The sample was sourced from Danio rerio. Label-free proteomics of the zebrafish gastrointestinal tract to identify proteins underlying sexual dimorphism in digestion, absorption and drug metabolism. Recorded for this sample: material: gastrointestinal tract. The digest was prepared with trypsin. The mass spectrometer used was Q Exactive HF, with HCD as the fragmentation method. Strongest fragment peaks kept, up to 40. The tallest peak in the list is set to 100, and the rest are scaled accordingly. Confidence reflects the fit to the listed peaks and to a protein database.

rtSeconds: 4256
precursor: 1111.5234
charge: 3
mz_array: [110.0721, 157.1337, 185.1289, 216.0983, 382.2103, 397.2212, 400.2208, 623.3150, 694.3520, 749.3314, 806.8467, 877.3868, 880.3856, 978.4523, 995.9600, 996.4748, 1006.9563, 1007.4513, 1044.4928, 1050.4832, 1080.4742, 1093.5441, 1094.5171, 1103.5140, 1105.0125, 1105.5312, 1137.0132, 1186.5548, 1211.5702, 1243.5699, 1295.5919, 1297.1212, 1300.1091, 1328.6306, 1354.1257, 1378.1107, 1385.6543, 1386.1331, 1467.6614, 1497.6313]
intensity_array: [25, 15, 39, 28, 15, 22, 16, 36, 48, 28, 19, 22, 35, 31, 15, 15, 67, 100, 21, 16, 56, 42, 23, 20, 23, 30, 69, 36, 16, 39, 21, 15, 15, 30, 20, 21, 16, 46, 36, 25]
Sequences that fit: {"LASQYNGLNVLM[+15.9949]GPVFDSDSDGRADAPEHIQ": "99%"}
Formula: C142H218N40O51S
Calculated monoisotopic mass: 3331.5415 Da
Precursor mass error: +2.1 ppm
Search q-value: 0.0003
Cleavage: one end was not made by the enzyme
Fragment ions: immonium H = 110.07 | a2 = 157.13 | b2 = 185.13 | internal SQ = 216.10 | b4-18 = 382.21 | y3 = 397.22 | b4 = 400.22 | y5 = 623.32 | y6 = 694.35 | y14^2+ = 749.33 | y15^2+ = 806.85 | y16^2+ = 880.39 | y18^2+ = 978.45 | y19^2+ = 1006.96 | y19^2+ isotope = 1007.45 | y20^2+ = 1080.47 | y10 = 1093.54 | y21-64^2+ = 1105.01 | precursor-18^3+ = 1105.53 | y21^2+ = 1137.01 | y22^2+ = 1186.55 | y23-64^2+ = 1211.57 | y23^2+ = 1243.57 | y12 = 1295.59 | y24^2+ = 1300.11 | y25^2+ = 1328.63 | y26^2+ = 1385.65